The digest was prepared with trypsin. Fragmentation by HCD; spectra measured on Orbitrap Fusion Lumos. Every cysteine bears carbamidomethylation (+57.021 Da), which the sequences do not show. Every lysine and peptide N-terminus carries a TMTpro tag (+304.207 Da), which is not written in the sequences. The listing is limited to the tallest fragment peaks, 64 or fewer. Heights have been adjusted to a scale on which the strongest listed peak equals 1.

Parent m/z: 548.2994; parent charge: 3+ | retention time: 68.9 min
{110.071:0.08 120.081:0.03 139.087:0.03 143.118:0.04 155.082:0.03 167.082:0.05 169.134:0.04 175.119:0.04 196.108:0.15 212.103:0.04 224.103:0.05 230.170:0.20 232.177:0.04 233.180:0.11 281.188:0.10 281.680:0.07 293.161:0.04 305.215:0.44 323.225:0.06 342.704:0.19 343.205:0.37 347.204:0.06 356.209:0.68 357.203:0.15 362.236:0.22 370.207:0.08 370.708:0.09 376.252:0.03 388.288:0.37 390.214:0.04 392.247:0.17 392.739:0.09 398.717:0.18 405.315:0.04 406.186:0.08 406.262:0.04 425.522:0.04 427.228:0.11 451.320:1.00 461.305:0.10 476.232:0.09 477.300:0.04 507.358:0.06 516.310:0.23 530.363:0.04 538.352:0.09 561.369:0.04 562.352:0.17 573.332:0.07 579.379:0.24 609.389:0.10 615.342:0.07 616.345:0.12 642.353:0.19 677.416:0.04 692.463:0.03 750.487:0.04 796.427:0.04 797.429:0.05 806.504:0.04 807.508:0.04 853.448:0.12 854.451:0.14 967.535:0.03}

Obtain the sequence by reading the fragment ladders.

Precursor: m/z 548.2994; charge: 3+; neutral mass: 1641.876 Da.

From a start of water plus a proton (19.018), the y ions read from the C-terminal end:
y1 451.320: +432.302 = K(+304.21)
y2 579.379: +128.059 = Q
y3 692.463: +113.084 = L/I
y? 806.504: +114.041 = maybe N, or G + G
Beyond the last y ion, up to the whole peptide (MH+): 836.38 = a gap, left open

b series | from N-terminus | start H+ (1.007):
b1 362.236: +361.229 = G with the terminal +304.21
b3 516.310: +154.074 = a gap (could be G + P, in either order)
b4 573.332: +57.022 = G

The complement of y 806.504 lies 264.05 from b 573.332: a gap, left open

Together the steps give G[gap 154.074]G[gap 264.05][gap 114.041]LQK, with each open stretch written as its mass. Mass does not tell L from I, so L stands for either.

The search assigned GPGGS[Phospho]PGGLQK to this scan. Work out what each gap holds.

Gap 154.074 -> PG (154.074)
Gap 264.05 -> S[Phospho]P (264.051)
Gap 114.041 -> GG (114.043)
The peptide's calculated mass is 1641.874 Da.

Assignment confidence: almost certain, 99%
What each peak is: 212.103 = internal-PGG; 281.680 = y2-17^2; 305.215 = cleaved tag; 362.236 = b1; 451.320 = y1; 516.310 = b3; 561.369 = y2-18; 562.352 = y2-17; 573.332 = b4; 579.379 = y2; 642.353 = b5-98; 692.463 = y3; 796.427 = b7-98; 806.504 = y5; 807.508 = y5+i; 853.448 = b8-98